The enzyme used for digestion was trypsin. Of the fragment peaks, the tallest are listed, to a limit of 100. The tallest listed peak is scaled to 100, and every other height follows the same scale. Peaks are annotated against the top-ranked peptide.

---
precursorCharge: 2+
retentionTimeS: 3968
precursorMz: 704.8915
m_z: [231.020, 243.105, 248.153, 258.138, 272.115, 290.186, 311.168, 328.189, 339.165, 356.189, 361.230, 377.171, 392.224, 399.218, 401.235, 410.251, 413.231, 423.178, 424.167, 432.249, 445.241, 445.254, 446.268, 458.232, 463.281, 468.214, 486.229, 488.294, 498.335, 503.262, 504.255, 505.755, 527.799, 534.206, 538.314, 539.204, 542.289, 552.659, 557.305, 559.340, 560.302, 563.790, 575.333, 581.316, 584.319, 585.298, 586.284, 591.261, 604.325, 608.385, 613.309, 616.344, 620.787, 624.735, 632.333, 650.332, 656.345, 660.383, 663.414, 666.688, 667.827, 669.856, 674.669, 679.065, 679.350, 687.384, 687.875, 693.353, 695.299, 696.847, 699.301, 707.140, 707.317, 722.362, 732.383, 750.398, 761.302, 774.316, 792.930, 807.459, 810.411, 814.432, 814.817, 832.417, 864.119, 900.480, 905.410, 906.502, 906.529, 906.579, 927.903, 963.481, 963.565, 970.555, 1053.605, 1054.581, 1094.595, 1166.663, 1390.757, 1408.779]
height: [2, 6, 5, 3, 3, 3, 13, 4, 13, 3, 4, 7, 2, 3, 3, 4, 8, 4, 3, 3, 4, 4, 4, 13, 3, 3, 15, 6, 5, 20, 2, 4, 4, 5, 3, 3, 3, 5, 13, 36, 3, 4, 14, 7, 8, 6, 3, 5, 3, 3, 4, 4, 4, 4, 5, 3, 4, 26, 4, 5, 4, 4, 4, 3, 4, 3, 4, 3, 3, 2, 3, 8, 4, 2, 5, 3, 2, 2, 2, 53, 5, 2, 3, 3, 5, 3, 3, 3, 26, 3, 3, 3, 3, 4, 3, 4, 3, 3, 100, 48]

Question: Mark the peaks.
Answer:
b(3) 243.11
b(4)-NH3 339.17
b(4) 356.19
int(VFTP) 445.24
y(8)-NH3++ 445.25
b(5)-NH3 486.23
b(5) 503.26
y(5) 559.34
y(10)-NH3++ 575.33
b(6)-H2O 584.32
b(6)-NH3 585.30
y(6) 660.38
b(7)-NH3 732.38
y(7) 807.46
b(8)-H2O 832.42
y(8) 906.53
y(9) 1053.61
y(10) 1166.66
p 1408.78

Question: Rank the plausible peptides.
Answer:
#1 QGGLFVFTPTITK	0.99

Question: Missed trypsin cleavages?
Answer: Zero.

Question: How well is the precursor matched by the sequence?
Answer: Calculation gives m/z 704.8954, hence an error of -5.5 ppm.